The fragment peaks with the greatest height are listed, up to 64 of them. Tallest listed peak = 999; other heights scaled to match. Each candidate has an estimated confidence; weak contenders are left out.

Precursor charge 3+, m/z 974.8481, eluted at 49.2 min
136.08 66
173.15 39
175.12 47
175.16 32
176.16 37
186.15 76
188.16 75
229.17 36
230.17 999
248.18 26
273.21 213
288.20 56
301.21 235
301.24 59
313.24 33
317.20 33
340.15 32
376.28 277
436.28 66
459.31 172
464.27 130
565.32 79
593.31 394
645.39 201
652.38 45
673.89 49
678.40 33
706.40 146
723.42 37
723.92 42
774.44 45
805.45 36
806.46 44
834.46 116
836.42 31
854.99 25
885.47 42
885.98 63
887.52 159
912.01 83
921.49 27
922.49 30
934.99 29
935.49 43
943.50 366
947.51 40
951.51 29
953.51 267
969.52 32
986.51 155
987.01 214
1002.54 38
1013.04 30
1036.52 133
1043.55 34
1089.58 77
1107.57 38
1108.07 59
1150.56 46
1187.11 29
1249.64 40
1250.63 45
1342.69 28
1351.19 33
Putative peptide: [TMT6plex]-AYELQSDNVYK[TMT6plex]SDLEWM[Oxidation]K[TMT6plex], near certain, 99%
Modifications: a TMT 6/10/11-plex tag on the N-terminus, a TMT 6/10/11-plex tag on K11, oxidation on M17 and a TMT 6/10/11-plex tag on K18
Calculated monoisotopic mass: 2921.5089 Da
Explained intensity: 74%
Backbone bonds with an ion: 12 of 17
From protein: Nebulin (Neb, A0A571BF58)
Residues: 4342-4359
Peak identities: y1 = 376.28 | y5 = 951.51 | b1 = 301.21 | b2 = 464.27 | b3 = 593.31 | b4 = 706.40 | b5 = 834.46 | b6 = 921.49 | b7 = 1036.52 | b8 = 1150.56 | b11(2+) = 885.47 | b13(2+) = 986.51 | b15(2+) = 1107.57 | y2-64 = 459.31 | y3-64 = 645.39 | y4-64 = 774.44 | y5-64 = 887.52 | y6-64 = 1002.54 | y7-64 = 1089.58 | y11-17(2+) = 935.49 | a1 = 273.21 | a2 = 436.28 | a3 = 565.32 | a4 = 678.40 | a5 = 806.46 | precursor-64(3+) = 953.51 | Imm-Y = 136.08 | intact tag = 230.17 | b11(2+) isotope = 885.98 | b6 isotope = 922.49 | b13(2+) isotope = 987.01 | b15(2+) isotope = 1108.07

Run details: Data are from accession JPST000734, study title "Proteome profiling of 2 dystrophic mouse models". Species: Mus musculus. Sample conditions: strain: C57BL/6 background; material: tibialis anterior muscle; health: mixed: healthy and Duchenne muscular dystrophy models; time: 16 weeks of age; multiplexed genotypes: wild type, mdx, mdx52 (3 mice each); fraction: IEF fraction 37. The proteins underwent trypsin digestion. Mass spectrometer Q Exactive, fragmentation HCD.